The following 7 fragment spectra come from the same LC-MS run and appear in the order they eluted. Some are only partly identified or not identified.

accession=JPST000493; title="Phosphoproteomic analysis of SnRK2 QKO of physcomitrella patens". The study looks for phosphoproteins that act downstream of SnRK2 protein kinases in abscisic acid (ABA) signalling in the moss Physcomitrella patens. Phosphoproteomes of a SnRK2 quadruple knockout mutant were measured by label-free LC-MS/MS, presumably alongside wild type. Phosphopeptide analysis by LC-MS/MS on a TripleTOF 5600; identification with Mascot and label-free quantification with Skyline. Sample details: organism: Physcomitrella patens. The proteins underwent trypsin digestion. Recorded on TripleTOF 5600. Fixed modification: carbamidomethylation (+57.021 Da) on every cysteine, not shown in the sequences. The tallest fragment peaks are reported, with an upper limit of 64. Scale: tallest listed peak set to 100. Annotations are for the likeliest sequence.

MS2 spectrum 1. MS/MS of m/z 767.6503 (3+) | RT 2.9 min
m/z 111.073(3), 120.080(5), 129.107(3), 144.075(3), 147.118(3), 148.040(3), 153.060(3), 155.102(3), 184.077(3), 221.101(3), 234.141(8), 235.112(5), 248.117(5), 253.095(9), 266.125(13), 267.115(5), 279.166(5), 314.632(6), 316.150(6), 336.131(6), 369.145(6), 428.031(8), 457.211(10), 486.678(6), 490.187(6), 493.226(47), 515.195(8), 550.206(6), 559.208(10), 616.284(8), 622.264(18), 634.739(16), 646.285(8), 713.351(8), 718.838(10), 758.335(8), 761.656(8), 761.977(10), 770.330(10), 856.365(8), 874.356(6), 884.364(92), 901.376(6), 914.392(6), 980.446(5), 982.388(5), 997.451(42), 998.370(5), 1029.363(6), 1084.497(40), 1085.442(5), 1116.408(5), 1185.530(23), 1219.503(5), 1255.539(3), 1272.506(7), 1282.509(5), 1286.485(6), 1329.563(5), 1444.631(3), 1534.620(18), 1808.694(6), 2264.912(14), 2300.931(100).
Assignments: 234.141 [y2 +SK] | 493.226 [y5 +GSD] | 622.264 [y6 +E] | 884.364 [y8 +DF] | 997.451 [y9 +L] | 1084.497 [y10 +S] | 1185.530 [y11 +T] | 1329.563 [y13 +GS] | 1444.631 [y14 +D] | 266.125 [b2 +HQ] | 486.678 [b8++] | 1029.363 [b9 +G] | 515.195 [b9++] | 1116.408 [b10 +S] | 1808.694 [b16] | 1255.539 [y12-NH3] | 770.330 [y15-H2O++] | 248.117 [b2-H2O] | 550.206 [b10-NH3++] | 1286.485 [b12-H2O] | 761.656 [precursor-H2O+++] | 761.977 [precursor-NH3+++] | 2300.931 [precursor] | 316.150 [SLD internal] | 120.080 [imm. F]
Candidate: HQHS(+79.97)SSLDGSTSLDFEGSDSK (prob. 35%); alternatively HQHSS(+79.97)SLDGSTSLDFEGSDSK (prob. 30%); alternatively HQHSSS(+79.97)LDGSTSLDFEGSDSK (prob. 30%)

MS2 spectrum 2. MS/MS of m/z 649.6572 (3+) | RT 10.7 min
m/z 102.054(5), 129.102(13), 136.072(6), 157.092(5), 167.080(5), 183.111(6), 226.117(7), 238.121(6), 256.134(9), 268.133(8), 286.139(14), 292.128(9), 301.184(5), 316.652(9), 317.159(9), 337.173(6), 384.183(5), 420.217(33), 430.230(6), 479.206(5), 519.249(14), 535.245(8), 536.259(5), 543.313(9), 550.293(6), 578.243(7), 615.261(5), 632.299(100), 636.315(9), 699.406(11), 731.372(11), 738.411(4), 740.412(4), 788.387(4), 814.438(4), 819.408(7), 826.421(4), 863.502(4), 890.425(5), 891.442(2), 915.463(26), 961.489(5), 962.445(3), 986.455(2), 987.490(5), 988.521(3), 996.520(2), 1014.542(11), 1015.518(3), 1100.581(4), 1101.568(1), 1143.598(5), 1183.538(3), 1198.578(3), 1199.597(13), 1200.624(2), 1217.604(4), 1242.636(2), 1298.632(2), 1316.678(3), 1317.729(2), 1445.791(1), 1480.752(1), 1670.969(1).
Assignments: 420.217 [y4] | 535.245 [y5 +D] | 632.299 [y6 +P] | 316.652 [y6++] | 731.372 [y7 +V] | 286.139 [b3 +TPS] | 890.425 [b8] | 961.489 [b9 +A] | 615.261 [y6-NH3] | 268.133 [b3-H2O] | 863.502 [b9-H3PO4] | 1198.578 [b12-H2O] | 1298.632 [b13-NH3]
Candidate: TPSLVKPS(+79.97)APASVPDSTGR (prob. 75%); alternatively TPSLVKPSAPAS(+79.97)VPDSTGR (prob. 5%)

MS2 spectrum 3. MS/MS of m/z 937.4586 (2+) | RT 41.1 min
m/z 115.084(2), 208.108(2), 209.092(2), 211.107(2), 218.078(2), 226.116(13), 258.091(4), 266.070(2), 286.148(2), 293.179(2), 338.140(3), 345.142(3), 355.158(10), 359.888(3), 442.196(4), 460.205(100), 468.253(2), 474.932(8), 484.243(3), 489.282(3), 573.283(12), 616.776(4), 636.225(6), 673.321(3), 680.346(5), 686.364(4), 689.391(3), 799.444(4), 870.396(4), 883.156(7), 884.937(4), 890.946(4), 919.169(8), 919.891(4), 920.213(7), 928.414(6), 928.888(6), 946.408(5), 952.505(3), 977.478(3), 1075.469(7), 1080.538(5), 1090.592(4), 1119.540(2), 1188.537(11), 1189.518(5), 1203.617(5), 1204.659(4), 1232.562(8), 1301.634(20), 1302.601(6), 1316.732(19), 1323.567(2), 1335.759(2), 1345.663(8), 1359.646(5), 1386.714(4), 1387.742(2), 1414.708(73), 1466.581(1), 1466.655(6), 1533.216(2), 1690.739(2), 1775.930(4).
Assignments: 460.205 [y4] | 573.283 [y5 +L] | 686.364 [y6 +L] | 799.444 [y7 +I] | 946.408 [b8] | 1075.469 [b9 +E] | 1188.537 [b10 +I] | 1301.634 [b11 +L] | 1414.708 [b12 +L] | 884.937 [b15++ +PQE] | 345.142 [y3-H2O] | 442.196 [y4-H2O] | 928.414 [b8-H2O] | 977.478 [b9-H3PO4] | 1316.732 [b12-H3PO4] | 1386.714 [a12] | 226.116 [PQ internal] | 355.158 [PQE internal]
Candidate: HLPS(+79.97)FGNLEILLPQES (prob. 90%)
Calculated mass: 1872.9023 Da
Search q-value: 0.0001

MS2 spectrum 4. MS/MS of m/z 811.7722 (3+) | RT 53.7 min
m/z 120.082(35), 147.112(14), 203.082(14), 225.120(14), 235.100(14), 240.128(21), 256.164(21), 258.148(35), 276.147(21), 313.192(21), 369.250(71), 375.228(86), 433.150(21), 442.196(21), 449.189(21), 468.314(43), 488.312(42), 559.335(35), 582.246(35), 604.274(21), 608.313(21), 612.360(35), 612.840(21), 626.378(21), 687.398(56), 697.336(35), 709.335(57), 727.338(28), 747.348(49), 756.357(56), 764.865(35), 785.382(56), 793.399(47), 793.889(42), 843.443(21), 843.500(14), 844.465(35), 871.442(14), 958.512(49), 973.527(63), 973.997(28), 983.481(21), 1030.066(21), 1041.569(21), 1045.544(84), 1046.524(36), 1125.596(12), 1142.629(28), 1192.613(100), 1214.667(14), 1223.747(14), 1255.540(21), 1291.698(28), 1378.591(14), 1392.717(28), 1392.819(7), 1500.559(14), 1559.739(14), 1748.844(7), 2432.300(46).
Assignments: 147.112 [y1 +K] | 375.228 [y3 +VE] | 488.312 [y4 +L] | 559.335 [y5 +A] | 687.398 [y6 +Q] | 843.500 [y8 +GV] | 958.512 [y9 +D] | 1045.544 [y10 +S] | 1192.613 [y11 +F] | 1291.698 [y12 +V] | 1392.717 [y13 +T] | 983.481 [y20++] | 256.164 [b3 +VGV] | 369.250 [b4 +L] | 468.314 [b5 +V] | 626.378 [b7 +GT] | 1041.569 [b12] | 1142.629 [b13 +T] | 258.148 [y2-H2O] | 120.082 [imm. F]
Candidate: VGVLVGTGMGGLTVFSDGVQALVEK (prob. 99%)
Calculated mass: 2432.2985 Da
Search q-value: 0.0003

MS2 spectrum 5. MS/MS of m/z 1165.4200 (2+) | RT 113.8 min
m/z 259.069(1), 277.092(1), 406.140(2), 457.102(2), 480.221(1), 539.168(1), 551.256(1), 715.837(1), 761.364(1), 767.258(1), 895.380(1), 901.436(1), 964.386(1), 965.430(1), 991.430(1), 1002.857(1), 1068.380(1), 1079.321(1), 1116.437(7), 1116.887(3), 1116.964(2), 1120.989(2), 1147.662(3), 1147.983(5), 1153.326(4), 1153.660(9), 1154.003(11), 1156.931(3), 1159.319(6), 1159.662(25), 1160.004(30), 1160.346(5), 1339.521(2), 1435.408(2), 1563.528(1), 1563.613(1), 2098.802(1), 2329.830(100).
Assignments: 539.168 [y4] | 1068.380 [y9] | 895.380 [b7] | 1563.528 [b13] | 2098.802 [b18-H3PO4] | 1116.437 [precursor-H3PO4++] | 2329.830 [precursor]
Candidate: IDHERDES(+79.97)EAADDVEM(+15.99)EED (prob. 90%)
Calculated mass: 2328.8213 Da
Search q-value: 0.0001

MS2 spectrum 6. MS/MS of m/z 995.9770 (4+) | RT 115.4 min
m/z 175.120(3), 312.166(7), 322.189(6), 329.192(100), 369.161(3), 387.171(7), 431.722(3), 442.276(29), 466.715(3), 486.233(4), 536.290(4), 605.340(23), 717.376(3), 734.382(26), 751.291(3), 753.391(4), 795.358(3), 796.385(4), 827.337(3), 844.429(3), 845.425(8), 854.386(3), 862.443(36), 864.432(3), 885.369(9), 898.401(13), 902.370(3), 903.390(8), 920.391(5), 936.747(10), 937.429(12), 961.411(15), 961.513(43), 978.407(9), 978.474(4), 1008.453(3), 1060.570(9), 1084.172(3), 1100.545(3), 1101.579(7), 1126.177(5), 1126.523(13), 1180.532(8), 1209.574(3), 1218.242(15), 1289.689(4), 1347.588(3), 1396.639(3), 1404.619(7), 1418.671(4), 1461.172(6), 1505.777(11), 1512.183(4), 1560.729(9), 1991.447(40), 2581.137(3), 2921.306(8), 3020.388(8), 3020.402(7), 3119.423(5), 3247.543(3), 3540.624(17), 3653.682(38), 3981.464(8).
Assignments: 175.120 [y1 +R] | 329.192 [y3 +PG] | 442.276 [y4 +I] | 605.340 [y5 +Y] | 734.382 [y6 +E] | 862.443 [y7 +Q] | 431.722 [y7++] | 961.513 [y8 +V] | 1060.570 [y9 +V] | 1418.671 [y27++] | 322.189 [b3 +IAH] | 536.290 [b5 +VD] | 795.358 [b8 +GSD] | 466.715 [b9++ +H] | 898.401 [b27+++] | 1404.619 [b28++ +D] | 936.747 [b28+++] | 2921.306 [b29 +I] | 1461.172 [b29++] | 3020.388 [b30 +V] | 3119.423 [b31 +V] | 3247.543 [b32 +Q] | 1126.177 [b33+++ +E] | 1180.532 [b34+++ +Y] | 1218.242 [b35+++ +I] | 312.166 [y3-NH3] | 844.429 [y7-H2O] | 845.425 [y7-NH3]
Candidate: IAHVDGSDHVNGSAYGNGVAHFDGSDIDIVVQEYIPGR (prob. 90%)
Calculated mass: 3979.8725 Da
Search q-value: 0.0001

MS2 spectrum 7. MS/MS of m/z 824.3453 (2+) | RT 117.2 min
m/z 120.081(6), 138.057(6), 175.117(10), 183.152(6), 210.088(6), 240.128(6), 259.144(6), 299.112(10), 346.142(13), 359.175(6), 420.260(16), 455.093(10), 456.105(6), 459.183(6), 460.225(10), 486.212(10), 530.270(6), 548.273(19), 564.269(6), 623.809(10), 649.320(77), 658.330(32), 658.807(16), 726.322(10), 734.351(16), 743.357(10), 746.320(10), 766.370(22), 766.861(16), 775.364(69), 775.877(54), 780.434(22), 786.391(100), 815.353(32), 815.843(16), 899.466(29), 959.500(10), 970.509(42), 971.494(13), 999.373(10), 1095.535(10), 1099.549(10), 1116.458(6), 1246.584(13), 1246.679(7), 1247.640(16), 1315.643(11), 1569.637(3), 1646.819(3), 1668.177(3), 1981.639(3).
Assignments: 175.117 [y1 +R] | 548.273 [y5] | 649.320 [y6 +T] | 786.391 [y7 +H] | 899.466 [y8 +L] | 970.509 [y9 +A] | 1099.549 [y10 +E] | 623.809 [y11++ +F] | 999.373 [b8] | 530.270 [y5-H2O] | 1315.643 [y12-H3PO4] | 658.330 [y12-H3PO4++] | 775.364 [precursor-H3PO4++] | 815.353 [precursor-H2O++] | 815.843 [precursor-NH3++] | 120.081 [imm. F]
Candidate: M(+15.99)SS(+79.97)FEALHTATNSR (prob. 75%); alternatively M(+15.99)S(+79.97)SFEALHTATNSR (prob. 20%)